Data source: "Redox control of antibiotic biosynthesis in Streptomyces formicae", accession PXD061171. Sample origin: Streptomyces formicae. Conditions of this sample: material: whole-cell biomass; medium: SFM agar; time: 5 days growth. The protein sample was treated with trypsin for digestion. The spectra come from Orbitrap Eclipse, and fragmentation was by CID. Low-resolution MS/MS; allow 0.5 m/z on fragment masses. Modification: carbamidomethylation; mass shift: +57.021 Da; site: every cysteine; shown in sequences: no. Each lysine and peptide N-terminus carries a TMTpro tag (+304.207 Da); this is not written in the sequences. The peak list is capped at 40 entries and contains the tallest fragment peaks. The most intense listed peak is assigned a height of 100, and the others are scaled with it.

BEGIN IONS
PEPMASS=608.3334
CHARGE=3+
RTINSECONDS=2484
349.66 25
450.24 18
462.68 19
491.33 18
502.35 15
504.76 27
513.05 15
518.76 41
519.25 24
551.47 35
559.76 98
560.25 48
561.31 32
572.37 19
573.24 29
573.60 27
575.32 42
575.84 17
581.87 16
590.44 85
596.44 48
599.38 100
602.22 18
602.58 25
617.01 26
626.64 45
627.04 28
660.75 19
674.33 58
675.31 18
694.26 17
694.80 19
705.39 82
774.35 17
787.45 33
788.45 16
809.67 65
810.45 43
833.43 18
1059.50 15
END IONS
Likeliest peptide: LATDHGHLTAGQAAR (confidence 99%)
Molecular formula: C71[13C]7H128N24[15N]2O24
Theoretical neutral mass: 1821.9770 Da
Matched intensity: 45%
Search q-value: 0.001
Protein: Ribonuclease Z (rnz, A0A291Q7H9)
Location: 244-258
Fragment matches:
502.35: y5
573.24: y6
674.33: y7
787.45: y8
462.68: y9++
491.33: y10++
559.76: y11++
590.44: b3
705.39: b4
450.24: b6++
518.76: b7++
575.32: b8++
572.37: b3-H2O
602.58: p-H2O+++
675.31: y7 isotope
788.45: y8 isotope